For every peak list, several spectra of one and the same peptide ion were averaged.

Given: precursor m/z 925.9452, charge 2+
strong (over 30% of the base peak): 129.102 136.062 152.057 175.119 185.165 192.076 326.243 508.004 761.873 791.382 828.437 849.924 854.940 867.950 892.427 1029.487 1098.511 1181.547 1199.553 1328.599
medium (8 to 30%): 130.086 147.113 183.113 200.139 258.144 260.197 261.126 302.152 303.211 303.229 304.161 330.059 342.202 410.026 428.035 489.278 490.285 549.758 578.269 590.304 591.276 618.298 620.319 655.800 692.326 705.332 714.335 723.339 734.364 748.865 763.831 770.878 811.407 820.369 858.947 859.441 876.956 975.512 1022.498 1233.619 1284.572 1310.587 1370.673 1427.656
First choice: IVLVETS[Phospho]HTGNMGSVAR (high)
Modified residues: phosphorylation on S7; Chemical formula: C74H128N23O28PS; Protein's organism: Escherichia coli; Residues whose order the peaks leave open: I1-L3, V4-S7, G13-A16
Marked peaks: 326.243: b3, 185.165: a2, 892.427: y9, 175.119: y1, 791.382: y8, 1328.599: y13-H3PO4, 1199.553: y12-H3PO4, 1098.511: y11-H3PO4, 1029.487: y10, 876.956: precursor-H3PO4++, 549.758: y11-H3PO4++, 770.878: y15-H3PO4++, 734.364: y7, 489.278: y5, 714.335: y14-H3PO4++, 620.319: y6, 1427.656: y14-H3PO4, 258.144: internal SVA, 342.202: internal LVE

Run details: Sample: Escherichia coli. The fragments were produced by HCD.